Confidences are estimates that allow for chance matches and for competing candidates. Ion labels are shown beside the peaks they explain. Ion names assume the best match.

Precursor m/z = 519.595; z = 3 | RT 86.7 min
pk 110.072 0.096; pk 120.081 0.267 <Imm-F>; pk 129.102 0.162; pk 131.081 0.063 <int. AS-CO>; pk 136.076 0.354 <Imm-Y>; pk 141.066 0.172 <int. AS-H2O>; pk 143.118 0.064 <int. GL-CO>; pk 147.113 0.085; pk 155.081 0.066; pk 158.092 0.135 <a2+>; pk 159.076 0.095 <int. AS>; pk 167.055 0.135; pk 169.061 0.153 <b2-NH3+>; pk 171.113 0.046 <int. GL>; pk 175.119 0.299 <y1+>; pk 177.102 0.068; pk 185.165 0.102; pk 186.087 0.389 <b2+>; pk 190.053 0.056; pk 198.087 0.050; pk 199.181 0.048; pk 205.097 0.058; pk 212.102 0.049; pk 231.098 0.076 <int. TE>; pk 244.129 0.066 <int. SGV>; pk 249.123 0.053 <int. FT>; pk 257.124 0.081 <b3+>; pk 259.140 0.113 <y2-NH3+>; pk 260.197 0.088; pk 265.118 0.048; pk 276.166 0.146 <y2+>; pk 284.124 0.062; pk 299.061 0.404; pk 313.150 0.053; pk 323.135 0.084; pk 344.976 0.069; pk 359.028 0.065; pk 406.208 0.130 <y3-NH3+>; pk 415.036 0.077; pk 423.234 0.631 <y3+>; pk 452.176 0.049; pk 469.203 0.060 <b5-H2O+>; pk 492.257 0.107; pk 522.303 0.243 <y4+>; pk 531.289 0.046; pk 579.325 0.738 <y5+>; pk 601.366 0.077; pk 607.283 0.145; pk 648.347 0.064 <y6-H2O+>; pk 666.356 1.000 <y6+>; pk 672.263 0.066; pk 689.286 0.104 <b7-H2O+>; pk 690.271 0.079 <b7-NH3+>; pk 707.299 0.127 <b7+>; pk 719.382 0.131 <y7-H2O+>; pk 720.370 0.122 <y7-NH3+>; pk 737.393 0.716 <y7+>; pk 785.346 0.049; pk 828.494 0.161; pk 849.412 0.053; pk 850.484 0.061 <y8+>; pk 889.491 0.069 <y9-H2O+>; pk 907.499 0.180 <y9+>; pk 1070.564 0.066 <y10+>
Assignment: ANATEYGLASGVFTR [almost certain, 99%]
Modified residues: none
Matched intensity: 73%
Backbone bonds with an ion: 12 of 14
Stretches of unproven order: A1-N2, T4-E5

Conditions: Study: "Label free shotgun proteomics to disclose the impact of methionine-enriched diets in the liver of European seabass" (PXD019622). The specimen is from Dicentrarchus labrax. The sample: material: liver; time: 85 days of feeding. The peptides result from digestion with trypsin. These spectra were measured on Q Exactive.